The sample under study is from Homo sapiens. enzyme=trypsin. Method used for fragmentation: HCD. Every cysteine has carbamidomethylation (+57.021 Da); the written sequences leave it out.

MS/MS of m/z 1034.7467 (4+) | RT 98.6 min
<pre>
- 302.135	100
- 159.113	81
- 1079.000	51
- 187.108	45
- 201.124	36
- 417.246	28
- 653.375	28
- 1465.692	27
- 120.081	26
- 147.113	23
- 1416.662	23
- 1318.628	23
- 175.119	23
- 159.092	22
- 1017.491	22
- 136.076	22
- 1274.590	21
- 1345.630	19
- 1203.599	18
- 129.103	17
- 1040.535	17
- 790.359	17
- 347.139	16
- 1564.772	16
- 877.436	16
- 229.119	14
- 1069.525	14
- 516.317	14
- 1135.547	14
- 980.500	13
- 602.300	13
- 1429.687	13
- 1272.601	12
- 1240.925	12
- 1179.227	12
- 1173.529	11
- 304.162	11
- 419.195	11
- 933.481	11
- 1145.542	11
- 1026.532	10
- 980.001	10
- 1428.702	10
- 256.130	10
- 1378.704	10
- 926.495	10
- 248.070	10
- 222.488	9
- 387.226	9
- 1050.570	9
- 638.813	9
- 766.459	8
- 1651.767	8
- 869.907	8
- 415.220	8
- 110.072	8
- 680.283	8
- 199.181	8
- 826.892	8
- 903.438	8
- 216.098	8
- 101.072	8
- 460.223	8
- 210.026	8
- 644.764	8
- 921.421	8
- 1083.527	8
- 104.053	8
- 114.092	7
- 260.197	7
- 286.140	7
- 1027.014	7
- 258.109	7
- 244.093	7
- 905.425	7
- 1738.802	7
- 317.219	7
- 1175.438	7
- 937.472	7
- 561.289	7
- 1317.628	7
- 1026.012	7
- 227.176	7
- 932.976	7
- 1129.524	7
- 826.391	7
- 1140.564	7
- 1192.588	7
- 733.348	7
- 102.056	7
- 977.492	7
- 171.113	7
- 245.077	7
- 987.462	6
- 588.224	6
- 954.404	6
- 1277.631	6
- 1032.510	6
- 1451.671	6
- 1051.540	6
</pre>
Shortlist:
* SVDLGEDNVTEQTNHIIIPSYASWFDYNCIHVIER as its M+1 isotope [0.90]
Molecular formula: C183H272N48O60S
Calculated monoisotopic mass: 4133.9429 Da
Explained intensity: 59%
Species: Homo sapiens
Annotated peaks: imm(Q) 101.072; imm(E) 102.056; imm(H) 110.072; imm(F) 120.081; imm(Y) 136.076; imm(W) 159.092; a2 159.113; LG internal 171.113; y1 175.119; b2 187.108; II-CO internal 199.181; VT internal 201.124; TN internal 216.098; II internal 227.176; DL internal 229.119; ED internal 245.077; EQ internal 258.109; DLG internal 286.140; b3 302.135; y2 304.162; a4 387.226; b4 415.220; y3 417.246; PSYA internal 419.195; y4 516.317; y9(2+) 602.300; y5 653.375; y11(2+) 733.348; y6 766.459; y12(2+) 826.391; y12(2+) 13C 826.892; y13(2+) 869.907; y14(2+) 905.425; y7 926.495; y8 1040.535; y26(3+) 1069.525; y17(2+) 1079.000; y18(2+) 1135.547; y28(3+) 1140.564; y9 1203.599; y31(3+) 1240.925; y10 1318.628; y11 1465.692; y12 1651.767; y13 1738.802